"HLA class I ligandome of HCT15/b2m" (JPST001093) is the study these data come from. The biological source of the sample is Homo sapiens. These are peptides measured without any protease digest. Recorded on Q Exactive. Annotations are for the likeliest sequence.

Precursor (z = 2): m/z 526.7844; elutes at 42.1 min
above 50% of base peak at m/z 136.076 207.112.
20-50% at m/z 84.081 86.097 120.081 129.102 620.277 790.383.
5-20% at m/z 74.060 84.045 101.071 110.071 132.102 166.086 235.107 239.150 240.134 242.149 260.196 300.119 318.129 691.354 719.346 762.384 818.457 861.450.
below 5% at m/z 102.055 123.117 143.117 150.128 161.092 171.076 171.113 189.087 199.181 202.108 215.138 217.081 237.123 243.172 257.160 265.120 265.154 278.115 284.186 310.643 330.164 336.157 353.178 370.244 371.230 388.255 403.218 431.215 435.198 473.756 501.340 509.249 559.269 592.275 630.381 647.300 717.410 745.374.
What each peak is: 132.10 = y1 | 260.20 = y2 | 388.26 = y3 | 501.34 = y4 | 630.38 = y5 | 717.41 = y6 | 818.46 = y7 | 235.11 = b2 | 336.16 = b3 | 243.17 = y2-17 | 370.24 = y3-18 | 371.23 = y3-17 | 647.30 = b6-18 | 207.11 = a2 | 161.09 = internal-TS-28 | 171.08 = internal-TS-18 | 189.09 = internal-TS | 217.08 = internal-SE | 237.12 = internal-YT-28 | 242.15 = internal-LQ | 257.16 = internal-QK | 265.12 = internal-YT | 300.12 = internal-TSE-18 | 318.13 = internal-TSE | 330.16 = internal-SEL | 431.22 = internal-TSEL | 74.06 = imm(T) | 84.05 = imm(E-18) | 84.08 = imm(K-17) | 86.10 = imm(L/I) | 101.07 = imm(Q) | 102.06 = imm(E) | 136.08 = imm(Y)
Peptide call: AYTSELQKL
Confidence: 99%
PTMs: none
Error: -0.7 ppm
Share of listed intensity explained: 62%
Bond coverage: 7 of 8
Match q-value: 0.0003